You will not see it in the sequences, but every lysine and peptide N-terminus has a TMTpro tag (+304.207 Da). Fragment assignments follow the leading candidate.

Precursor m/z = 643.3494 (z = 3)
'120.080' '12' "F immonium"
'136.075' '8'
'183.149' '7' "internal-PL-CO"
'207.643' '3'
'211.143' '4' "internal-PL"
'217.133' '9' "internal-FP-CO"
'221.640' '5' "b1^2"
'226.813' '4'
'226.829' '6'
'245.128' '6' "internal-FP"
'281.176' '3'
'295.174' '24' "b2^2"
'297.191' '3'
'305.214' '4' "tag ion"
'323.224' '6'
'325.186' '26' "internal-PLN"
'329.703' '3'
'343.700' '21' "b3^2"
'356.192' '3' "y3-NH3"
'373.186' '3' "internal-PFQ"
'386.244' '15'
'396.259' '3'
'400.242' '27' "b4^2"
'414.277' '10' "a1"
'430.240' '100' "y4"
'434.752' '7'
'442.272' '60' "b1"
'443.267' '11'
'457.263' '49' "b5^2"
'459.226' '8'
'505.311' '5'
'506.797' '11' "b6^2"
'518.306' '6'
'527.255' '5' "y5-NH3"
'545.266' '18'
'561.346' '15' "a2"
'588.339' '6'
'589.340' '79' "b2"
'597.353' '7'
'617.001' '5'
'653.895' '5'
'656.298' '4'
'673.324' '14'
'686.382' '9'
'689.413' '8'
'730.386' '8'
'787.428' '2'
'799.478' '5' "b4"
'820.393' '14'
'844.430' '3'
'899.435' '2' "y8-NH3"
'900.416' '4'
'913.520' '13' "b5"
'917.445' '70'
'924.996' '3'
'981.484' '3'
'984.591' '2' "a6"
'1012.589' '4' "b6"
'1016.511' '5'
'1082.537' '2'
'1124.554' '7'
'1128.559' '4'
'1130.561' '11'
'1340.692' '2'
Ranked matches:
- HFPLNVPFQNGPTR - fairly high, 85%
- another sequence or form - very low, 15%
Mods: only the fixed ones
Formula: C83[13C]7H135N23[15N]2O22
Calculated mass: 1927.0389 Da
Error: -6.5 ppm
Matched intensity: 62%
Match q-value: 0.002
Observed mass: 1927.026 Da
Order taken from the database: P7-N10, G11-R14

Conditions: Digestion: trypsin. MS used: Orbitrap Fusion Lumos.